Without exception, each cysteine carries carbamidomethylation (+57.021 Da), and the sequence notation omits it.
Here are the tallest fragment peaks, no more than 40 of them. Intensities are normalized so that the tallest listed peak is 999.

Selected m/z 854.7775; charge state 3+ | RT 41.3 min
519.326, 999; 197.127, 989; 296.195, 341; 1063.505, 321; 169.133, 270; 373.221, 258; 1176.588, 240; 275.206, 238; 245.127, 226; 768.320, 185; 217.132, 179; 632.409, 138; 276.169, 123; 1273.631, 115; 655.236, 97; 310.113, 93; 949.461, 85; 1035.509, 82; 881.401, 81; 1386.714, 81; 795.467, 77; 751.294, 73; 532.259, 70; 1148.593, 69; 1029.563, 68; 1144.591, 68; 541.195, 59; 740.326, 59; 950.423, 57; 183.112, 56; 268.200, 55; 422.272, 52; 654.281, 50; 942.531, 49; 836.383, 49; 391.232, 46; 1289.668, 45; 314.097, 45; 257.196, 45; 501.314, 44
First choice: (+26.02)-IGVISNSHDNIIEDSFYIPFKK (good)
PTMs: an acetaldehyde adduct on the N-terminus
Theoretical neutral mass: 2561.3166 Da
Backbone bonds with an ion: 14 of 21
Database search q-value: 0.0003
Organism: Flavobacterium johnsoniae
Observed mass: 2561.311 Da
Order not fixed by the main ion series: I1-G2, I4-D9
Peak labels:
a2: 169.133
b2: 197.127
internal PF-CO: 217.132
internal PF: 245.127
y2-H2O: 257.196
a3: 268.200
y2: 275.206
internal FK: 276.169
b3: 296.195
internal PFK: 373.221
y3: 422.272
y4-H2O: 501.314
y4: 519.326
b10(2+): 532.259
y5: 632.409
y6: 795.467
y7: 942.531
b9: 949.461
y8: 1029.563
a10: 1035.509
b10: 1063.505
y9: 1144.591
a11: 1148.593
b11: 1176.588
y10: 1273.631
b12: 1289.668
y11: 1386.714

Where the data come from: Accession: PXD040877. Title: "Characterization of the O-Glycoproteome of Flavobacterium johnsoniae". In terms of species, the sample is from Flavobacterium johnsoniae UW101. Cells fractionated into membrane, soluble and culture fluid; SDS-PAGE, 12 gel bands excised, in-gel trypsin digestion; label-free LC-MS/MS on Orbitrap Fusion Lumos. Conditions of this sample: strain: UW101; material: soluble fraction; extract: SDS-PAGE gel bands, trypsin digest. Enzyme: trypsin. What were the spectra measured on? Orbitrap Fusion Lumos.